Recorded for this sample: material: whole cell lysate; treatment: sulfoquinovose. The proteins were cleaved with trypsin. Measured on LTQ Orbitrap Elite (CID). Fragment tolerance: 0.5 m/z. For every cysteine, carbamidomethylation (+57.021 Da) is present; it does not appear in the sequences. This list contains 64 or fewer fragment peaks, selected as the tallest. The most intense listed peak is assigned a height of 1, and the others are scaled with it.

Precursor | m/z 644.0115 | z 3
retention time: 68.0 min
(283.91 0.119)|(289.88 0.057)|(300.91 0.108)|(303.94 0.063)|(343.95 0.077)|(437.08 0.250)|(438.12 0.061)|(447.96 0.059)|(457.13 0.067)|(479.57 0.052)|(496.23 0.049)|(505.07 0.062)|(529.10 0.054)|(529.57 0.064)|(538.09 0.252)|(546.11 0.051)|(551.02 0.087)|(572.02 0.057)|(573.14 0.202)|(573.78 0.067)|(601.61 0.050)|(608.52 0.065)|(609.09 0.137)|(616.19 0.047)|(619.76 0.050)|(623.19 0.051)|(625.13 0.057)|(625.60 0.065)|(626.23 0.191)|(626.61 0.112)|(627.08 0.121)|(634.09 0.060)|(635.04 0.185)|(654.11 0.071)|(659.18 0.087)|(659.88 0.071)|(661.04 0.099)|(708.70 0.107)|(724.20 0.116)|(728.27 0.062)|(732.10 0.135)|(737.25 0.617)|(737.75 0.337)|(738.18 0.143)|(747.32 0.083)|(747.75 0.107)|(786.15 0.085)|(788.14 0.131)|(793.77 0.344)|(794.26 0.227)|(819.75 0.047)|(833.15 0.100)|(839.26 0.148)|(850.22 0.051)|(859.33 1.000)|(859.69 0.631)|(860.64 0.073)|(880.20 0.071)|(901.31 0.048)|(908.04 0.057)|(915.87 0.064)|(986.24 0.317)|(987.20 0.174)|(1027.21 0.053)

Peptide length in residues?
Length: 18 residues.

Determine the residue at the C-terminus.
R, arginine.

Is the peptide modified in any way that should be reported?
Modifications to report: none.

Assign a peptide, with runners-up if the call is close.
VIMIGVDGSHLGQSVYVR
Certainty: 99%

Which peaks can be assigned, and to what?
y12^2 659.18 | y13^2 708.70 | y14^2 737.25 | y15^2 793.77 | y16^2 859.33 | b15^2 747.75 | y3 or b9^2 437.08